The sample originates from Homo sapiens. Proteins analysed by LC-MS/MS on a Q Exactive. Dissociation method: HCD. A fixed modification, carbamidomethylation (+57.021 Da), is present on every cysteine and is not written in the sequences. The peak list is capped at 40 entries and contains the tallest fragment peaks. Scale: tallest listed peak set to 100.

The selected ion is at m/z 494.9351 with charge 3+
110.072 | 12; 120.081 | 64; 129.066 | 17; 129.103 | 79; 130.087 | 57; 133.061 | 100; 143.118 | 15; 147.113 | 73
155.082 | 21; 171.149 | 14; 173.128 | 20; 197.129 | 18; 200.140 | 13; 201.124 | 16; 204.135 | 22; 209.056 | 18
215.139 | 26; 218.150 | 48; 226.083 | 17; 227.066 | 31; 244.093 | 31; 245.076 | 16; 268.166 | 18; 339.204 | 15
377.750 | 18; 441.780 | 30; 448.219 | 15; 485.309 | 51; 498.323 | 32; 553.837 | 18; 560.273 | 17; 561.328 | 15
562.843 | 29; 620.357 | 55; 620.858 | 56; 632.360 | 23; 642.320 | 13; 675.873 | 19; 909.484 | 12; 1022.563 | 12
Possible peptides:
- DQDEIQRLPGLAK (0.99)
Calculated monoisotopic mass: 1481.7838 Da; Explained intensity: 63%; Bond coverage: 8 of 12; Precursor neutral mass: 1481.783 Da
Matched peaks: [(147.113, "y1"), (218.150, "y2"), (485.309, "y5"), (377.750, "y7^2+"), (441.780, "y8^2+"), (498.323, "y9^2+"), (562.843, "y10^2+"), (620.357, "y11^2+"), (244.093, "b2"), (129.103, "y1-18"), (130.087, "y1-17"), (200.140, "y2-18"), (201.124, "y2-17"), (553.837, "y10-18^2+"), (675.873, "y12-17^2+"), (226.083, "b2-18"), (227.066, "b2-17"), (155.082, "internal PG"), (245.076, "internal DE"), (268.166, "internal LPG"), (339.204, "internal PGLA"), (620.858, "y11^2+ M+1")]